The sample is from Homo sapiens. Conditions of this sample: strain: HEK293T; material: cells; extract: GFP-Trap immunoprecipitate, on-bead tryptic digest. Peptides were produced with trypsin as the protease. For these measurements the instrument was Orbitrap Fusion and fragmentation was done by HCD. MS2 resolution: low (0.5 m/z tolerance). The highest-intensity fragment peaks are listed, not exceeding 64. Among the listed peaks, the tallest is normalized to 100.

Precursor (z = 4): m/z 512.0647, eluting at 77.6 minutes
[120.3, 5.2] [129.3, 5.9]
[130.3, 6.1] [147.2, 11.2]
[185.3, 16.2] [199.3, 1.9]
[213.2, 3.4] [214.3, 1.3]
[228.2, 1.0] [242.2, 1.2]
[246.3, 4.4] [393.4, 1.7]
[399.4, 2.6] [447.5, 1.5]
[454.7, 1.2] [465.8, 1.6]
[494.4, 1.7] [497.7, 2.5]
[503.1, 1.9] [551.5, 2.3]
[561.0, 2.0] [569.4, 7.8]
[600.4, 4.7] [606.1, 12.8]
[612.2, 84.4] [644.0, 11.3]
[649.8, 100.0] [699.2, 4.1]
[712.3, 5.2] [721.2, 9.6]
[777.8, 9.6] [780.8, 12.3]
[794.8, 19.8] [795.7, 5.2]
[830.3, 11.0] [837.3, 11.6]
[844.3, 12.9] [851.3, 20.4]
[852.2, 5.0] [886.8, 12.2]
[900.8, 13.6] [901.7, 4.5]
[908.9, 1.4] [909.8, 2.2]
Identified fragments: 120.3: Imm-F, 147.2: y1, 185.3: a2, 213.2: b2, 246.3: y2, 551.5: y5, 561.0: b9++, 612.2: y15+++, 649.8: y16+++, 844.3: y14-H2O++, 900.8: b15++
Interpretation: VLQLLRLRQIFNGTFVK
Confidence in the match: secure, 99%
Modifications: none; Theoretical neutral mass: 2044.2309 Da; Precursor mass error: -0.6 ppm; Matched intensity: 56%; Bonds covered: 6 of 16; Measured neutral mass: 2044.230 Da; Residues whose order the peaks leave open: Q3-Q9, I10-N12, G13-F15